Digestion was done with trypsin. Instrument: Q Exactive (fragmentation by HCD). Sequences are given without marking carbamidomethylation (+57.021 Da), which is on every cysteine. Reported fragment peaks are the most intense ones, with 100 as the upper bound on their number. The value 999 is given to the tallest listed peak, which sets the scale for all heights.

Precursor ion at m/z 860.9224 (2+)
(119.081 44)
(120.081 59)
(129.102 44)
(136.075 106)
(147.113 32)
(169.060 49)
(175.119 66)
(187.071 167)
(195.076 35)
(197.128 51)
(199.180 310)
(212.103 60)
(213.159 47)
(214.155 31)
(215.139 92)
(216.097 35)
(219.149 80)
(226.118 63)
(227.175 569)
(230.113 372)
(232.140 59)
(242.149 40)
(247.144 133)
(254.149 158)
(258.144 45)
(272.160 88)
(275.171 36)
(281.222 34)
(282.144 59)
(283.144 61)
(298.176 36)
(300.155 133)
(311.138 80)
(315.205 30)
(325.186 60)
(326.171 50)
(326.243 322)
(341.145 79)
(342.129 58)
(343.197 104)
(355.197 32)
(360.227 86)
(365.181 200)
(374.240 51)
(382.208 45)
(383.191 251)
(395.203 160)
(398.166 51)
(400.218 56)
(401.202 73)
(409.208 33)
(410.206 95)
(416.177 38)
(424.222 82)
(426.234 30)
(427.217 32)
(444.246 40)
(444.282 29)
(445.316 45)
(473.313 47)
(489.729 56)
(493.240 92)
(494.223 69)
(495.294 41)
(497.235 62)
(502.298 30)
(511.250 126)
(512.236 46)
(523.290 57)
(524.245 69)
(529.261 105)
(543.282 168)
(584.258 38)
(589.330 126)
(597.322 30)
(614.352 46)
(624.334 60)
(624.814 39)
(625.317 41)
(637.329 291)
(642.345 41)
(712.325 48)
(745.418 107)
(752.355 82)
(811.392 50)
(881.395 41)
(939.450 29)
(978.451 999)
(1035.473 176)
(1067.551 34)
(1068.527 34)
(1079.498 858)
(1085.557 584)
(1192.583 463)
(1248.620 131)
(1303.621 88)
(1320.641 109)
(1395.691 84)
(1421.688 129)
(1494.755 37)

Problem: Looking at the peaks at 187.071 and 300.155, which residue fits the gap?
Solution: A difference of 113.084 is observed; it matches leucine or isoleucine (L/I), residue mass 113.084.

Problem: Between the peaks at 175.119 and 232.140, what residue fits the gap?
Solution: The gap amounts to 57.021; the matching residue is glycine (G) at residue mass 57.021.

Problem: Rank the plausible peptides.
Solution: EGITQITPEDIEYGR (confident)

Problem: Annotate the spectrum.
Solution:
  175.119 y1
  232.140 y2
  395.203 y3
  524.245 y4
  637.329 y5
  752.355 y6
  881.395 y7
  978.451 y8
  489.729 y8 2+
  1079.498 y9
  1192.583 y10
  1320.641 y11
  1421.688 y12
  187.071 b2
  300.155 b3
  401.202 b4
  529.261 b5
  642.345 b6
  1303.621 y11-NH3
  169.060 b2-H2O
  282.144 b3-H2O
  383.191 b4-H2O
  511.250 b5-H2O
  512.236 b5-NH3
  624.334 b6-H2O
  625.317 b6-NH3
  272.160 a3
  614.352 a6
  197.128 IT-H2O internal
  212.103 TQ-H2O internal
  214.155 QI-CO internal
  215.139 IT internal
  230.113 TQ internal
  242.149 QI internal
  325.186 ITQ-H2O internal
  342.129 PED internal
  343.197 ITQ internal
  400.218 GITQ internal
  444.246 TQIT internal
  584.258 PEDIE internal
  136.075 imm(Y)
Looks chimeric with: IIVFYPQDGVSQVQK (2+), giving y1 147.113, b2 227.175, y2 275.171, b3 326.243, y3 374.240, b4 473.313, y4 502.298, y5 589.330, y7 745.418, y10 1085.557, y11 1248.620, y12 1395.691, y13 1494.755